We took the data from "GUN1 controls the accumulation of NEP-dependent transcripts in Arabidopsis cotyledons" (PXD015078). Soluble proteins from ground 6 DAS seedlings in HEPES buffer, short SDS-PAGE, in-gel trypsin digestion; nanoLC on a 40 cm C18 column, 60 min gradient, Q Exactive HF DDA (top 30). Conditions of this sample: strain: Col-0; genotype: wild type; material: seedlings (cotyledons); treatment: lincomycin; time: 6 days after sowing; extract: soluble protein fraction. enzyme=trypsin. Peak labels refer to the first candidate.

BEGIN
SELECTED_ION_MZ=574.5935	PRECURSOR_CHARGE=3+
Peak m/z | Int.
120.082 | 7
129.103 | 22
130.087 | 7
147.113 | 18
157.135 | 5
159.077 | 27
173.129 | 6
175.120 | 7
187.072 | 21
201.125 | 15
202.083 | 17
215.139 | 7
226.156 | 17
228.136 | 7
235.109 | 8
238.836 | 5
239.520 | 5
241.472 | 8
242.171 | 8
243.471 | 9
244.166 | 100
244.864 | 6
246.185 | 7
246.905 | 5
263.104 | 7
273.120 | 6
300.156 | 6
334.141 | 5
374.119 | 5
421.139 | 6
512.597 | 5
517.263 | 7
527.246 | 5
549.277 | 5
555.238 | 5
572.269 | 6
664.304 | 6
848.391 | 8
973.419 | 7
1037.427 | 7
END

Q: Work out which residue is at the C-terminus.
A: Lysine (K)

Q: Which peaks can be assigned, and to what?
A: 129.103: y1-18; 130.087: y1-17; 147.113: y1; 159.077: a2; 187.072: b2; 202.083: int(NS); 226.156: y2-18; 228.136: int(LN); 244.166: y2; 273.120: int(NSA); 300.156: b3; 374.119: int(DEE); 421.139: int(M[Oxidation]SAD); 517.263: y5; 555.238: b6-17; 572.269: b6; 664.304: y6; 973.419: y9-64

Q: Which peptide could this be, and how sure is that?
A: DALNSAIDEEM[Oxidation]SADPK
P(correct): 99%

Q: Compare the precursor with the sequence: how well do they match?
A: With a calculated m/z of 574.5893, the error comes to +7.3 ppm.

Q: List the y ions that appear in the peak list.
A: y1, y2, y5 and y6.

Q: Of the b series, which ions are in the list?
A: b2, b3 and b6.